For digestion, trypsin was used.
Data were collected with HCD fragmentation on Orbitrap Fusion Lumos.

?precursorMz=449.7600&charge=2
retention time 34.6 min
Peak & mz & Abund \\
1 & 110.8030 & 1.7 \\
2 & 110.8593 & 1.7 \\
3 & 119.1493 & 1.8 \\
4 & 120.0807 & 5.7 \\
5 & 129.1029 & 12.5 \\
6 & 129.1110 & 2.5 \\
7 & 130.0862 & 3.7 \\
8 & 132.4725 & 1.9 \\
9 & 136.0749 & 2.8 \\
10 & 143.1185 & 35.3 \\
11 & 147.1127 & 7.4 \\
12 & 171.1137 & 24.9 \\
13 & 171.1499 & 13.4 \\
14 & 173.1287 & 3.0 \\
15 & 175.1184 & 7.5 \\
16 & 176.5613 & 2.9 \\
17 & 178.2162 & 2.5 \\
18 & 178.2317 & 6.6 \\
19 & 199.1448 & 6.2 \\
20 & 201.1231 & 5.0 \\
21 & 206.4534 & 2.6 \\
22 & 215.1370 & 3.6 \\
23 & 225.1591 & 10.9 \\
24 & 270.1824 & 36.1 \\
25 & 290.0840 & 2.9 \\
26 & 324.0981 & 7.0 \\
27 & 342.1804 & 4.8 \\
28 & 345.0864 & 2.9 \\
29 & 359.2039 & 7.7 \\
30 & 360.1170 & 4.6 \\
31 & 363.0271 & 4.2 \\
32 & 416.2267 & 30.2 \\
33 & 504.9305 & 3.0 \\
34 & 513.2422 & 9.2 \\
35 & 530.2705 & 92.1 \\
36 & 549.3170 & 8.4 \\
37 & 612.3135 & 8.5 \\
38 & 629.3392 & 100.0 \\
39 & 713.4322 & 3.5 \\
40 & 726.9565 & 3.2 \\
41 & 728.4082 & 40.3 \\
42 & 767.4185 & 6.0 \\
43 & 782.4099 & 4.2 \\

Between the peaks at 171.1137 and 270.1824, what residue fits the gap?
A residue mass of 99.0684, that of valine (V), matches the observed gap of 99.0687.

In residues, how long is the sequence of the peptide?
Residues: 9.

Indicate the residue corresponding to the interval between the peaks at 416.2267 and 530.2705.
With a residue mass of 114.0429, asparagine (N) matches the gap of 114.0438.

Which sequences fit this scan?
GLVVNGPSR (0.99)

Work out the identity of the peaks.
143.1185: a2, 171.1137: b2, 171.1499: internal VV-CO, 175.1184: y1, 199.1448: internal VV, 270.1824: b3, 342.1804: y3-NH3, 359.2039: y3, 416.2267: y4, 513.2422: y5-NH3, 530.2705: y5, 612.3135: y6-NH3, 629.3392: y6, 728.4082: y7